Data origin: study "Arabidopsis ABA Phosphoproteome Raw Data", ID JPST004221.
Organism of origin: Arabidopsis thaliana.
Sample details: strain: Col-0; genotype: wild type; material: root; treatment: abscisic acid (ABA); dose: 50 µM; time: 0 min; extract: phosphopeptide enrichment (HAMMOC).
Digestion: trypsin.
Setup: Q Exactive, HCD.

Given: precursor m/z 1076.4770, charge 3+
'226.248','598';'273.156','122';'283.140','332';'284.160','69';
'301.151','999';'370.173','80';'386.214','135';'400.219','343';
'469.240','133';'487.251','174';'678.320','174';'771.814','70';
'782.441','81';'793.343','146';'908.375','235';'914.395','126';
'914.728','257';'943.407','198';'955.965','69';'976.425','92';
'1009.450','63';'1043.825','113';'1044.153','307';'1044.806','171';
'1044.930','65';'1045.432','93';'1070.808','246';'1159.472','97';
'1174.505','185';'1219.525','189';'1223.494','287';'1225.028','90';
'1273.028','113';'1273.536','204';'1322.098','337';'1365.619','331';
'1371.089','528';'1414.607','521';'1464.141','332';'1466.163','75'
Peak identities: 301.151 = b3 | 1371.089 = y25++ | 1414.607 = y26++ | 400.219 = b4 | 1322.098 = y25-H3PO4++ | 283.140 = b3-H2O | 1464.141 = y27++ | 1365.619 = y26-H3PO4++ | 1044.153 = prec-H3PO4+++ 13C | 1223.494 = y22++ | 1070.808 = prec-NH3+++ | 908.375 = y7 | 1273.536 = y23++ 13C | 1219.525 = y10 | 1174.505 = y22-H3PO4++ | 678.320 = y5 | 487.251 = b5 | 793.343 = y6 | 386.214 = y3 | 469.240 = b5-H2O | 273.156 = a3 | 1043.825 = prec-H3PO4+++ | 1273.028 = y23++ | 1159.472 = y20++ | 1045.432 = y17++ 13C | 976.425 = y27+++ | 782.441 = b8 | 771.814 = y12++ | 284.160 = int VSP | 955.965 = b20-H3PO4++ | 1044.930 = y17++ | 1009.450 = y28+++
Suggested sequence: NSVVSPVVGAGGDSSKEDRS[+79.9663]PVDDDYEPNR [good, 90%]
Calculated monoisotopic mass: 3226.4052 Da